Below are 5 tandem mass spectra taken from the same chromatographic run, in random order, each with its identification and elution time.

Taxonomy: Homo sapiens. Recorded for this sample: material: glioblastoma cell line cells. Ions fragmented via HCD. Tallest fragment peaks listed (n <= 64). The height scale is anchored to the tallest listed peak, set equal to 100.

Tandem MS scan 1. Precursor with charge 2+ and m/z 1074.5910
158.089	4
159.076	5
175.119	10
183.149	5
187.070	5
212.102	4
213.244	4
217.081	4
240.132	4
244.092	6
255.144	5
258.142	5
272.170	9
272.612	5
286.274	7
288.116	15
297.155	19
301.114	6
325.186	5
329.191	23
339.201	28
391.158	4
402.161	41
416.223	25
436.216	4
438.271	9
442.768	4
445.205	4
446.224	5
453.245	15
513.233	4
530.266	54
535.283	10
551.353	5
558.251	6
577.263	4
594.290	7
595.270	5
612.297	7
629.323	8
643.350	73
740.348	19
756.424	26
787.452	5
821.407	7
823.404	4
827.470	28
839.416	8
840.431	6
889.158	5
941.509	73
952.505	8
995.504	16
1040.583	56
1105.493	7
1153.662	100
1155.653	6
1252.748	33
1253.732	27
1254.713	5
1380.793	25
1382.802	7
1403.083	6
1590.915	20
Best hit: (carb)-LTGENPLQVLVNAIINSGPR - 99%
Peaks accounted for:
  1153.662 y11
  941.509 y9
  643.350 y6
  1040.583 y10
  530.266 y5
  402.161 internal TGEN
  1252.748 y12
  339.201 internal PLQ
  827.470 y8
  756.424 y7
  1380.793 y13
  416.223 y4
  329.191 y3
  1590.915 y15
  297.155 b3-H2O
  995.504 b9
  453.245 internal NPLQ
  288.116 internal TGE
  175.119 y1
  438.271 internal PLQV
  272.170 y2
  558.251 b5
  301.114 internal GEN
  244.092 internal EN
  159.076 internal TG
  255.144 y2-NH3
  258.142 b2
  325.186 internal NPL
  787.452 y15-NH3(2+)
  551.353 internal PLQVL
  187.070 internal GE
  240.132 b2-H2O
  212.102 internal NP
  513.233 y5-NH3
tR = 232.8 min

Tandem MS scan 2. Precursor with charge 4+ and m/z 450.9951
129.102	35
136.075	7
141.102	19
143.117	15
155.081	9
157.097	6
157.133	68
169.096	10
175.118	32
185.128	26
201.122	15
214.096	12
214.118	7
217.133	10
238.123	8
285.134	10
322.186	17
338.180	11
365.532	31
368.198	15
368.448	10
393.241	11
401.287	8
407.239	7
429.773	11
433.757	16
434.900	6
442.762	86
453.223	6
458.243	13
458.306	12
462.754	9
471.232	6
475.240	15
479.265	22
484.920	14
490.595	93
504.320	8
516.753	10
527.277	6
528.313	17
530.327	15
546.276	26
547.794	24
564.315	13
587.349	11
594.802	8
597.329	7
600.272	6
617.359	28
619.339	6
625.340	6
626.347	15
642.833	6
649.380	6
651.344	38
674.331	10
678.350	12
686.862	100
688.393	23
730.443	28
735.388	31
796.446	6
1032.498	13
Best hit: ALFPALRPGGFQAHYR - 99%
Peaks accounted for:
  686.862 y12(2+)
  490.595 y13(3+)
  157.133 a2
  651.344 y11(2+)
  175.118 y1
  735.388 y13(2+)
  185.128 b2
  546.276 y4
  141.102 internal PA-CO
  368.198 y13(4+)
  475.240 y3
  1032.498 y9
  458.243 y12(3+)
  564.315 b11(2+)
  678.350 y12-NH3(2+)
  338.180 y2
  169.096 internal PA
  674.331 y5
  368.448 y13(4+) 13C
  516.753 y9(2+)
  155.081 internal PG
  238.123 y3(2+)
  594.802 y10(2+)
  136.075 Imm-Y
  642.833 y11-NH3(2+)
  619.339 b12-H2O(2+)
tR = 149.2 min

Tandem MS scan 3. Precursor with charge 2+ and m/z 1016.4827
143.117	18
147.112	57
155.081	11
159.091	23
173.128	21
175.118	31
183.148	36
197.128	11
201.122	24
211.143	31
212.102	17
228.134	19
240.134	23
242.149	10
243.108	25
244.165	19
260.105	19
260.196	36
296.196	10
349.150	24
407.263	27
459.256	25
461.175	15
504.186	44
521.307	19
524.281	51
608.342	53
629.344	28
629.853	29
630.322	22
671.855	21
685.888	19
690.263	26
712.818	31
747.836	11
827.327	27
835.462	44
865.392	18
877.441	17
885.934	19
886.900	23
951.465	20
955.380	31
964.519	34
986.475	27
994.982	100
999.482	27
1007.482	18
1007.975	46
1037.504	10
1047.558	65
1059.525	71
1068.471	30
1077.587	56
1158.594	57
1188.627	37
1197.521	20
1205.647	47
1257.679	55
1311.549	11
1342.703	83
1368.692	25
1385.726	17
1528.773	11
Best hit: (carb)-SMQNWHQLENLSNFIK - 99%
Peaks accounted for:
  1342.703 y11
  147.112 y1
  1077.587 y9
  608.342 y5
  1205.647 y10
  1007.975 parent-NH3(2+)
  835.462 y7
  504.186 b4
  1188.627 y10-NH3
  260.196 y2
  955.380 b7
  712.818 b11(2+)
  1068.471 b8
  407.263 y3
  827.327 b6
  690.263 b5
  243.108 internal QN
  349.150 internal SNF
  201.122 internal LS
  159.091 Imm-W
  886.900 b14(2+)
  173.128 internal LS-CO
  671.855 y11(2+)
  951.465 y15(2+)
  228.134 internal NL
  521.307 y4
  260.105 internal MQ
  1007.482 parent-H2O(2+)
  877.441 y14-NH3(2+)
  1528.773 y12
  1311.549 b10
  242.149 internal QL
tR = 219.6 min

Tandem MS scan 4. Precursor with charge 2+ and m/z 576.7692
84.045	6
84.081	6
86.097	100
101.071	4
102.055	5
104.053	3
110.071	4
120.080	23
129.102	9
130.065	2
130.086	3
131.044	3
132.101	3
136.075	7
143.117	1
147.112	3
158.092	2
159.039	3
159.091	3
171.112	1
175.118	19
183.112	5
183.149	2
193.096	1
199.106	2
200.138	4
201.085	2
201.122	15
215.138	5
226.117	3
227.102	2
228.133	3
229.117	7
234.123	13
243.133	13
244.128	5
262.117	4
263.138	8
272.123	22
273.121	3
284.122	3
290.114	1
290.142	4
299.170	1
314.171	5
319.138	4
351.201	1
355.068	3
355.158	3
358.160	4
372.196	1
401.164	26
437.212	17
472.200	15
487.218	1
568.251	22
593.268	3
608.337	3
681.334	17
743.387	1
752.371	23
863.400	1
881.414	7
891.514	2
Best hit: (carb)-DLEALMFDR - 99%
Peaks accounted for:
  86.097 Imm-L/I
  401.164 b3
  120.080 Imm-F
  752.371 y6
  272.123 b2
  568.251 y4
  175.118 y1
  437.212 y3
  681.334 y5
  472.200 b4
  243.133 internal LE
  881.414 y7
  84.045 Imm-E-H2O
  215.138 internal LE-CO
  244.128 a2
  102.055 Imm-E
  314.171 internal LEA
  290.142 y2
  273.121 y2-NH3
  104.053 Imm-M
  159.039 b1
  131.044 a1
  201.085 internal EA
  158.092 y1-NH3
  863.400 b7
tR = 222.0 min

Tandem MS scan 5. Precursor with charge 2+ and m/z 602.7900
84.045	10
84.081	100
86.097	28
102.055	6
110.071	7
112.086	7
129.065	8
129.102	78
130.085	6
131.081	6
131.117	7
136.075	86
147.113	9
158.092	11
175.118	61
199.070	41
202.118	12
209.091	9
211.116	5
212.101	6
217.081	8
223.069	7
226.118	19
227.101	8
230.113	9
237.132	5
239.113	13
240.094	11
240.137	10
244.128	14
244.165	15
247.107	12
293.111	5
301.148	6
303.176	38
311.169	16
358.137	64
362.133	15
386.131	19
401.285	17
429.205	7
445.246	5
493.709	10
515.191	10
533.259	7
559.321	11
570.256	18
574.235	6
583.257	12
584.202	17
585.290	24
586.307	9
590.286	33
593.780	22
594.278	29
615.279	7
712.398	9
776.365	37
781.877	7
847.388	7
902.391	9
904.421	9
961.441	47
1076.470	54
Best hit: KDGGAWGTEQR - 90%
Peaks accounted for:
  84.081 Imm-K-NH3
  175.118 y1
  1076.470 y10
  961.441 y9
  303.176 y2
  776.365 y6
  590.286 y5
  594.278 parent-NH3(2+)
  593.780 parent-H2O(2+)
  226.118 b2-H2O
  244.128 b2
  158.092 y1-NH3
  84.045 Imm-E-H2O
  902.391 b9
  904.421 y8
  227.101 b2-NH3
  847.388 y7
  112.086 Imm-R-NH3
  533.259 y4
  429.205 b5
  615.279 b6
  102.055 Imm-E
  301.148 b3
tR = 56.5 min